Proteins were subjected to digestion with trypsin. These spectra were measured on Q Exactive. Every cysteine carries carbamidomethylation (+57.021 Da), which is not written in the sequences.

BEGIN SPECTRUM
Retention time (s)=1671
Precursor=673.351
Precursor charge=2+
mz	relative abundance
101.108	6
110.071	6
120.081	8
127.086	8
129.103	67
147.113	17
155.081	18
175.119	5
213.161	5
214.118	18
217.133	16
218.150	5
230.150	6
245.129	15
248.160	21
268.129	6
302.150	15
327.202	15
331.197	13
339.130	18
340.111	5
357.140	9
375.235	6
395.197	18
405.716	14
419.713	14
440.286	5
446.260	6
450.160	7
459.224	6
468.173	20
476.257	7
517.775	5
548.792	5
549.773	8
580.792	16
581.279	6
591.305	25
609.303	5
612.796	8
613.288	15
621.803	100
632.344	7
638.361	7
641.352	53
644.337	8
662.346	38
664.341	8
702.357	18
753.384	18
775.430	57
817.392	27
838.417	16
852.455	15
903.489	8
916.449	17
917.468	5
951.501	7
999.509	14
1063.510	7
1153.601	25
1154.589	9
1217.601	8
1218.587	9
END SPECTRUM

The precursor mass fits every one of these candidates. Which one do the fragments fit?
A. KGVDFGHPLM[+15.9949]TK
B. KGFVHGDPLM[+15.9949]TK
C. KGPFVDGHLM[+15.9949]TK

C, i.e. KGPFVDGHLM[+15.9949]TK. The b and y ions that match come to 11 for A, 11 for B and 16 for C.

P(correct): 99%
Ions assigned:
  147.113 y1
  248.160 y2
  395.197 y3
  702.357 y6
  817.392 y7
  916.449 y8
  1063.510 y9
  580.792 y10 2+
  1217.601 y11
  609.303 y11 2+
  644.337 b6
  838.417 b8
  419.713 b8 2+
  951.501 b9
  476.257 b9 2+
  549.773 b10 2+
  129.103 y1-H2O
  230.150 y2-H2O
  331.197 y3-CH4SO
  638.361 y6-CH4SO
  753.384 y7-CH4SO
  852.455 y8-CH4SO
  548.792 y10-CH4SO 2+
  1153.601 y11-CH4SO
  101.108 a1
  641.352 p-CH4SO 2+
  664.341 p-H2O 2+
  302.150 internal GPF
  459.224 internal PFVD
  110.071 Imm-H
  120.081 Imm-F